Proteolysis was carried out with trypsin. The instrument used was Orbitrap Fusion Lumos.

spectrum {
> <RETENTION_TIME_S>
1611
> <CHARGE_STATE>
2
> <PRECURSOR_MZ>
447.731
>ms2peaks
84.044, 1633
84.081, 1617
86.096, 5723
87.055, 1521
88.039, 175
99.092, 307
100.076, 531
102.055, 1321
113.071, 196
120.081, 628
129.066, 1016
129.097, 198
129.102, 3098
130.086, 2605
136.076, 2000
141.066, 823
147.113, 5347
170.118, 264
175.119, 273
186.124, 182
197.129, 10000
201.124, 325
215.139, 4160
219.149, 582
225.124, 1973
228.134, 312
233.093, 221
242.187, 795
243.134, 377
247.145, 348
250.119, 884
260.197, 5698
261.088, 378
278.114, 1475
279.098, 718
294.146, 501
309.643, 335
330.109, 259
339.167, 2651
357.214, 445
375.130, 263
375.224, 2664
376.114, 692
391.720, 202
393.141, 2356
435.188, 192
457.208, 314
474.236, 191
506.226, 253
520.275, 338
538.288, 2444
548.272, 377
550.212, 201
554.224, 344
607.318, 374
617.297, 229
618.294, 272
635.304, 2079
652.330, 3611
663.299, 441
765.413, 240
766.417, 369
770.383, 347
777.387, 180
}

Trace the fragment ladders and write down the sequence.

The uncharged mass of the precursor at m/z 447.731 (2+) is 893.447 Da.

Series: y; read from: C-terminus; start: water plus a proton (19.018):
y1 147.113: +128.095 = K
y2 260.197: +113.084 = L/I
y3 375.224: +115.027 = D
y4 538.288: +163.064 = Y
y5 652.330: +114.042 = N
y6 765.413: +113.083 = L/I
From the last y ion up to MH+: 129.04 = E

Match = ELNYDLK, mass (calc.) = 893.449 Da. These steps cannot tell L from I.

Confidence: very strong, 99%
Labelled peaks: 84.044 = E-H2O immonium, 84.081 = K-NH3 immonium, 86.096 = L/I immonium, 87.055 = N immonium, 88.039 = D immonium, 102.055 = a1, 129.102 = y1-H2O, 130.086 = y1-NH3, 136.076 = Y immonium, 147.113 = y1, 215.139 = a2, 225.124 = b2-H2O, 228.134 = int. LN, 242.187 = y2-H2O, 243.134 = b2, 250.119 = int. NY-CO, 260.197 = y2, 278.114 = int. NY, 279.098 = int. YD, 339.167 = b3-H2O, 357.214 = y3-H2O, 375.224 = y3, 393.141 = int. NYD, 506.226 = int. LNYD, 520.275 = y4-H2O, 538.288 = y4, 635.304 = y5-NH3, 652.330 = y5, 765.413 = y6